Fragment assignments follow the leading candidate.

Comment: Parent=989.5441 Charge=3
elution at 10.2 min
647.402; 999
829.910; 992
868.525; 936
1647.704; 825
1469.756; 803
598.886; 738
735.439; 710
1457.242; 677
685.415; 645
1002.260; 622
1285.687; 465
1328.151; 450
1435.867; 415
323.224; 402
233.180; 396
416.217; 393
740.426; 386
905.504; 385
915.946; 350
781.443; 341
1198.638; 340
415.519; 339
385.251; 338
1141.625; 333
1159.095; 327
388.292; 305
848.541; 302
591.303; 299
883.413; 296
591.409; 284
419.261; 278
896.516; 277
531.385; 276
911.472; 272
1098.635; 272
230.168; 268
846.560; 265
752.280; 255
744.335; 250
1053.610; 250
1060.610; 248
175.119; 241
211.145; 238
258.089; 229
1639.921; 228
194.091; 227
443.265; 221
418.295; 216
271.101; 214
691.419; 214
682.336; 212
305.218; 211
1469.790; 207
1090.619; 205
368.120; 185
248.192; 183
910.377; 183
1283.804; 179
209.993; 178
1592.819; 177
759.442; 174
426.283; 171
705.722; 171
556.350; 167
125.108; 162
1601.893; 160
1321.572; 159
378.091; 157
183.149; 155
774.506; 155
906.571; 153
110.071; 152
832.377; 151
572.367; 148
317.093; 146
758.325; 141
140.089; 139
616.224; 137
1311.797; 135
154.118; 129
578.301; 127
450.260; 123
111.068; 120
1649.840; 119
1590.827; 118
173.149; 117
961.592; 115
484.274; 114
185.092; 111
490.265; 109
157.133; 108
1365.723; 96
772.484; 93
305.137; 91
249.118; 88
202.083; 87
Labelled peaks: 647.402 = b6-H2O(2+) | 868.525 = y8 | 1469.756 = y15 | 1285.687 = y13 | 740.426 = b7-H2O(2+) | 1198.638 = y12 | 385.251 = y3 | 1141.625 = y11 | 591.303 = y12-NH3(2+) | 419.261 = b1 | 175.119 = y1 | 1283.804 = a6 | 426.283 = b2(2+) | 556.350 = b4(2+) | 1311.797 = b6 | 484.274 = internal PSVTV | 202.083 = internal SGG
Proposed sequence: [TMTpro]-NK[TMTpro]PYISWPSSGGSEPSVTVPLR (confidence 99%)
Bond coverage: 11 of 21 | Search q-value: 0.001 | From protein: Serine/threonine-protein kinase MRCK beta (CDC42BPB, Q9Y5S2) | Residues: 1635-1656 | Order not shown by the fragments: P3-Y4, I5-S6, P8-S9, G12-E14, P15-V19, P20-L21

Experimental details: Origin (species): Homo sapiens. The sample: run type: fraction series; material: spinal cord tissue; extract: high-pH reversed-phase peptide fraction; fraction: 24. The digest was prepared with trypsin. The instrument in this experiment was Orbitrap Astral; ions were fragmented by HCD.